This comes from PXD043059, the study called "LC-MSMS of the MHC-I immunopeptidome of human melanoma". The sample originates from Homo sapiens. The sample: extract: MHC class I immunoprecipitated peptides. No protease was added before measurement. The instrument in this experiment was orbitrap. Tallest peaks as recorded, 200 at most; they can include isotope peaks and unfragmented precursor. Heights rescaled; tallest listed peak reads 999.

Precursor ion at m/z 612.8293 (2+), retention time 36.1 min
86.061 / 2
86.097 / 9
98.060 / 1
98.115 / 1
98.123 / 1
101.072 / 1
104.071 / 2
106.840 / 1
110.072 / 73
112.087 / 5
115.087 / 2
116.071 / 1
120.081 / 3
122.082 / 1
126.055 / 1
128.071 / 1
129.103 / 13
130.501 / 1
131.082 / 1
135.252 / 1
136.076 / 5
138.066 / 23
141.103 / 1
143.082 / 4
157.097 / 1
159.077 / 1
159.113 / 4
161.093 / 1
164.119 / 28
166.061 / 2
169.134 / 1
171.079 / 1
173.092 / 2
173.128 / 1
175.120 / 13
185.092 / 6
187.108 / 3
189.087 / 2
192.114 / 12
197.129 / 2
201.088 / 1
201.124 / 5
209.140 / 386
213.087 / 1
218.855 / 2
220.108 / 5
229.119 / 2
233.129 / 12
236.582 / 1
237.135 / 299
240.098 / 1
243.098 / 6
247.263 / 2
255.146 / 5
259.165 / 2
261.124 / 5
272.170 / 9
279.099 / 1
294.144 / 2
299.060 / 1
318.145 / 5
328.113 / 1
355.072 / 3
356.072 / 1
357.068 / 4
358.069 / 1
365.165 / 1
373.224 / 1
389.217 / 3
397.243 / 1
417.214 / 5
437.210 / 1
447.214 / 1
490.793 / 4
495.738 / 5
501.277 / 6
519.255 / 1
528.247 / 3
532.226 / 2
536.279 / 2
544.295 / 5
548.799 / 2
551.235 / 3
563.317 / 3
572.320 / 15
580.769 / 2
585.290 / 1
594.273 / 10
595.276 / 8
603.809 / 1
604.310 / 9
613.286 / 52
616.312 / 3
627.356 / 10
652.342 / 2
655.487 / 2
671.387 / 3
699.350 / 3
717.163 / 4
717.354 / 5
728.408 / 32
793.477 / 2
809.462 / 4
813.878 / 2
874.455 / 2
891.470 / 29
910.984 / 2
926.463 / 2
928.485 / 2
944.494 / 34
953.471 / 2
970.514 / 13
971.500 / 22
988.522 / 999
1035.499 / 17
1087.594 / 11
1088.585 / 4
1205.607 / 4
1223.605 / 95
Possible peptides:
1. HVPYGVAQTPR | high, 99%
PTMs: none
Molecular formula: C55H85N17O15
Theoretical neutral mass: 1223.6411 Da
Share of listed intensity explained: 81%
Taxon: Homo sapiens
Neutral mass: 1223.644 Da
Fragment ions:
101.07  imm Q
110.07  imm H
112.09  imm R-NH3
129.10  internal GV-CO
136.08  imm Y
157.10  internal GV
169.13  internal VP-CO
175.12  y1
197.13  internal VP
209.14  a2
233.13  internal PY-CO
237.14  b2
255.15  y2-NH3
261.12  internal PY
272.17  y2
318.15  internal PYG
373.22  y3
417.21  internal VPYG
501.28  y4
544.30  y10++
572.32  y5
604.31  prec-NH3++
616.31  internal PYGVAQ
671.39  y6
728.41  y7
874.46  y8-NH3
891.47  y8
970.51  y9-H2O
971.50  y9-NH3
988.52  y9
1087.59  y10